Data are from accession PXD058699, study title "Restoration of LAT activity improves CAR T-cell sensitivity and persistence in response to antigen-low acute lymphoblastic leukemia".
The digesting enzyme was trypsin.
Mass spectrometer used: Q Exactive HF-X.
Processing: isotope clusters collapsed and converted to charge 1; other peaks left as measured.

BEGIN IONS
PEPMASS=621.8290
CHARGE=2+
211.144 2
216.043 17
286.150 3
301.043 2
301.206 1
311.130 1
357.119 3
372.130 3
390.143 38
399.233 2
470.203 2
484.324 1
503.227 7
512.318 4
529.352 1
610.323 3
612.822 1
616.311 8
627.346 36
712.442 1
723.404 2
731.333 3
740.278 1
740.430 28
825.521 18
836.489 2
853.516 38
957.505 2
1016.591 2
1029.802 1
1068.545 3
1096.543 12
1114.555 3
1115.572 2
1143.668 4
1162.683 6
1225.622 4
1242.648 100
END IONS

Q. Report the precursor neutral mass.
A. In daltons, 1241.643, from (m/z − 1.00728) × 2.

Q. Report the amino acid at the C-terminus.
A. Lysine, symbol K.

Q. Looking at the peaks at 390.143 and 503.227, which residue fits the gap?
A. Gap: 113.084 | Match: leucine or isoleucine (L/I) | Residue mass: 113.084

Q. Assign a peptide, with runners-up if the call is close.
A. RELLDLLY(ph)K [very high, 99%]

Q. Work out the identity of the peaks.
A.
immonium Y(ph)	216.043
b2	286.150
LY(ph) internal	357.119
y2-H2O	372.130
y2	390.143
b3	399.233
LLY(ph) internal	470.203
a4	484.324
y3	503.227
b4	512.318
b5-NH3	610.323
precursor-H2O^2	612.822
y4	616.311
b5	627.346
b6-NH3	723.404
y5	731.333
b6	740.430
a7	825.521
b7-NH3	836.489
b7	853.516
y7	957.505
y8-H2O	1068.545
b8	1096.543
precursor	1242.648

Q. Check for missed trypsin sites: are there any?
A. Total missed: 1 (after R1).